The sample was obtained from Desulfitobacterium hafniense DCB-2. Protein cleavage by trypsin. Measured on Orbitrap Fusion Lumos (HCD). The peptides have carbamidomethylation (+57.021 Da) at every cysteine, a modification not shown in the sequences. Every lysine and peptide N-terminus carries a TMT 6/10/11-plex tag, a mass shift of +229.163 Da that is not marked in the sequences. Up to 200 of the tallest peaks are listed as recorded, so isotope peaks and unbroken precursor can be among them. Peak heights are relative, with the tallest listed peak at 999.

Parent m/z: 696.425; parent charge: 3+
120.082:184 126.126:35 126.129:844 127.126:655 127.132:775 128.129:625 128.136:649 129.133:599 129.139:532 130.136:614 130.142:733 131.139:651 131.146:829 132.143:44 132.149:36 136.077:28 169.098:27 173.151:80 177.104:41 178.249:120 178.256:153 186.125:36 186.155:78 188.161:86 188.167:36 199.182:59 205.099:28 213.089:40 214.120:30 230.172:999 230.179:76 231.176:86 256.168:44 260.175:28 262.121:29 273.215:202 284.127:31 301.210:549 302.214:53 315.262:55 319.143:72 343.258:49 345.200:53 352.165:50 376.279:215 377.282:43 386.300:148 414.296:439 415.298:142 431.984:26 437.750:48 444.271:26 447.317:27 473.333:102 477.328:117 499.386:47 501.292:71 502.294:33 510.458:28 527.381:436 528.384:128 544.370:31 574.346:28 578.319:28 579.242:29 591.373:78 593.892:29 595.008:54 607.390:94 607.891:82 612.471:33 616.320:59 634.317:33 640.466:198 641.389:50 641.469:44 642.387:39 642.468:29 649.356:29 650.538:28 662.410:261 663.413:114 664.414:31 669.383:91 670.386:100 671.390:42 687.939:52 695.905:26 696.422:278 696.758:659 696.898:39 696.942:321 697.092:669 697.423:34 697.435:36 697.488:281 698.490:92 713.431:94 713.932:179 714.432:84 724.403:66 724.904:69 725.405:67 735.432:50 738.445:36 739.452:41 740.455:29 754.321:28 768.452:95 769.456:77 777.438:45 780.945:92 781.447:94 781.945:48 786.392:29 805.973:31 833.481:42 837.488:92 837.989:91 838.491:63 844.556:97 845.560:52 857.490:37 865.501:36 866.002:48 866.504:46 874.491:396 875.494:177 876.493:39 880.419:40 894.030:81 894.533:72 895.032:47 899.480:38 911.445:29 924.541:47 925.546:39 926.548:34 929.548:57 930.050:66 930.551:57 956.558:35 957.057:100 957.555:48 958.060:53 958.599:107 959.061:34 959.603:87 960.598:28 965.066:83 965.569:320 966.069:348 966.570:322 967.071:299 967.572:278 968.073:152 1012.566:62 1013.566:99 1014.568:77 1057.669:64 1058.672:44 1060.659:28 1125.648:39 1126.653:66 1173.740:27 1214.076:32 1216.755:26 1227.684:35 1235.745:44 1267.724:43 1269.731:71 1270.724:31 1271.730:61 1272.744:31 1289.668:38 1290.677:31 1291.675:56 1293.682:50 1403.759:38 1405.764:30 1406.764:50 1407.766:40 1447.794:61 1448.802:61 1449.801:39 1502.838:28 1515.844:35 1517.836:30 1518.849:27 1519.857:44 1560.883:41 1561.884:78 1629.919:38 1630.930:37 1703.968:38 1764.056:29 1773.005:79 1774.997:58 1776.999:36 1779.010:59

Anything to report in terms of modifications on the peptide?
No modification to report.

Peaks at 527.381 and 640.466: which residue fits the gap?
The match is leucine or isoleucine (L/I): gap 113.085, residue mass 113.084.

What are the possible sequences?
  AIIIGFNVRPDANTK, near certain

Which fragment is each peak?
230.172 tag ion, 126.129 tag reporter, 131.146 tag reporter, 127.132 tag reporter, 130.142 tag reporter, 697.092 prec³⁺ M+2, 696.758 prec³⁺ M+1, 127.126 tag reporter, 131.139 tag reporter, 128.136 tag reporter, 128.129 tag reporter, 130.136 tag reporter, 129.133 tag reporter, 301.210 b1, 129.139 tag reporter, 414.296 b2, 527.381 b3, 874.491 y6, 696.422 prec³⁺, 662.410 y4, 376.279 y1, 273.215 a1, 640.466 b4, 120.082 immonium F, 875.494 y6 M+1, 386.300 a2, 415.298 b2 M+1, 528.384 b3 M+1, 477.328 y2, 663.413 y4 M+1, 958.599 b7, 1013.566 y7-NH3, 844.556 b6, 607.390 b9²⁺, 713.431 b11²⁺, 781.447 y12²⁺ M+1, 780.945 y12²⁺, 837.488 y13²⁺, 837.989 y13²⁺ M+1, 959.603 b7 M+1, 231.176 tag ion M+1, 607.891 b9²⁺ M+1, 894.030 y14²⁺, 591.373 y3, 1014.568 y7-NH3 M+1, 319.143 internal GFN, 894.533 y14²⁺ M+1, 724.904 y11²⁺ M+1, 725.405 y11²⁺ M+2, 724.403 y11²⁺, 1057.669 b8, 838.491 y13²⁺ M+2, 1448.802 y11 M+1, 1447.794 y11, 302.214 b1 M+1, 845.560 b6 M+1, 781.945 y12²⁺ M+2, 437.750 y6²⁺, 895.032 y14²⁺ M+2, 499.386 a3, 777.438 y5, 132.143 tag reporter M+1, 1058.672 b8 M+1, 641.469 b4 M+1, 377.282 y1 M+1, 1560.883 y12, 177.104 internal GF-CO, 213.089 internal PD, 1449.801 y11 M+2, 876.493 y6 M+2, 132.149 tag reporter M+1, 186.125 internal NV-CO, 126.126 tag reporter, 697.423 prec³⁺ M+3, 612.471 a4, 805.973 b13²⁺, 664.414 y4 M+2, 284.127 internal PDA, 214.120 internal NV, 642.468 b4 M+2, 262.121 internal FN, 205.099 internal GF, 574.346 y3-NH3

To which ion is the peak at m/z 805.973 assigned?
What appears at m/z 805.973 is b13²⁺, namely the first 13 residues (AIIIGFNVRPDAN), charge 2+.

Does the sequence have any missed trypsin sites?
There are none.